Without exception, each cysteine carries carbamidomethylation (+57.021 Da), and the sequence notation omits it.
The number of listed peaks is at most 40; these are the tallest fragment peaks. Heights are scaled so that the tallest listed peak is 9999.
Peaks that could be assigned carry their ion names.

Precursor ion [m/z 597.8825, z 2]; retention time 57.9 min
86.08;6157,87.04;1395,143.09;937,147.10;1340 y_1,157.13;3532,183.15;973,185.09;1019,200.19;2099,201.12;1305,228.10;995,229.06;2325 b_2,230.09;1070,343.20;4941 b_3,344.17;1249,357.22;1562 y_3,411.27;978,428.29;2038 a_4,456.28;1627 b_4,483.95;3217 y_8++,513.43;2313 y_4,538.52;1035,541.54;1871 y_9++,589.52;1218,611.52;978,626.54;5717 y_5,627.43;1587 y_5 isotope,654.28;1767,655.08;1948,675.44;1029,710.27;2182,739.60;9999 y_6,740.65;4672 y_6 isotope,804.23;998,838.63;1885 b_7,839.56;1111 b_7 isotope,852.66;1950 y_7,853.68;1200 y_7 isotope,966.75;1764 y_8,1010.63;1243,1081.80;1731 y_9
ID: LDNILLRPLK (99%)
Chemical formula: C55H99N15O14
Monoisotopic mass: 1193.7496 Da
Precursor error: +0.7 ppm
Share of listed intensity explained: 61%
Bonds covered: 8 of 9
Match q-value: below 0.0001
Protein's organism: Toxoplasma gondii
Observed mass: 1193.750 Da
Residues the ladder does not order: P8-L9

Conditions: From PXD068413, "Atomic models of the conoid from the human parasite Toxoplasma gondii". The specimen is from Toxoplasma gondii. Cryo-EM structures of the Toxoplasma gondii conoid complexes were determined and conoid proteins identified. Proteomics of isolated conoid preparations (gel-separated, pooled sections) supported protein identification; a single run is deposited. Digestion enzyme: trypsin. Spectra from Orbitrap Eclipse. Fragment masses are of low resolution, good to about 0.5 m/z.